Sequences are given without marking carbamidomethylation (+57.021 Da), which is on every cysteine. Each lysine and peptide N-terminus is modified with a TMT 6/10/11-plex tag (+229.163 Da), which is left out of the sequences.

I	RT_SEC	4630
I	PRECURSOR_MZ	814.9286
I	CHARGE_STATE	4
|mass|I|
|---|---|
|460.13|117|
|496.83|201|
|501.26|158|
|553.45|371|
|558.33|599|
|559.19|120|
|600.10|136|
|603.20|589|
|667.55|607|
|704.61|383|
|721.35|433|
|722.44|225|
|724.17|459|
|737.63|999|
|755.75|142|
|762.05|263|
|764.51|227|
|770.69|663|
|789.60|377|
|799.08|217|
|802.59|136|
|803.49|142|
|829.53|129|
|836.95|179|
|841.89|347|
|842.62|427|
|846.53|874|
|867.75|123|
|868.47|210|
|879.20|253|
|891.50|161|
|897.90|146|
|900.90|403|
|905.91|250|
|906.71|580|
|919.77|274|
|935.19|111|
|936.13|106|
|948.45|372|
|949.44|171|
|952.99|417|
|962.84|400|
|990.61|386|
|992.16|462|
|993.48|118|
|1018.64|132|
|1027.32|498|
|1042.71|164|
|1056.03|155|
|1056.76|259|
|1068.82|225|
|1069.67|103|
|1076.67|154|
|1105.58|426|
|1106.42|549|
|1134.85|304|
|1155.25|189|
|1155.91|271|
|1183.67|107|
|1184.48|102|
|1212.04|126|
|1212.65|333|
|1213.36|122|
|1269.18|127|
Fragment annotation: [(558.33, "y5"), (1027.32, "y18++"), (992.16, "b14++"), (721.35, "y6"), (1105.58, "b7 or b16++"), (962.84, "y17++"), (948.45, "y9"), (841.89, "y15++"), (762.05, "y14++"), (905.91, "y16++"), (722.44, "y6 13C"), (1155.25, "b17++"), (949.44, "y9 13C"), (891.50, "y8"), (501.26, "y4"), (1056.03, "b15++"), (1076.67, "y19++"), (829.53, "b5"), (1212.04, "b19++"), (559.19, "y5 13C"), (1183.67, "b18++")]
Proposed peptide: LM[+15.9949]EPIYLVEIQCPEQVVGGIYGVLNR, carrying a sodium ion in place of a proton (+21.982 Da) at an undetermined site
Estimated confidence: strong

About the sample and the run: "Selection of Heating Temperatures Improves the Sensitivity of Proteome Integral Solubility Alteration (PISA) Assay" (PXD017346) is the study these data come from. The sample material stems from Homo sapiens. The sample: material: cell line lysate. Enzymatic digestion was performed using trypsin. Run on Orbitrap Fusion, fragmented with CID. Low-resolution MS/MS; allow 0.5 m/z on fragment masses.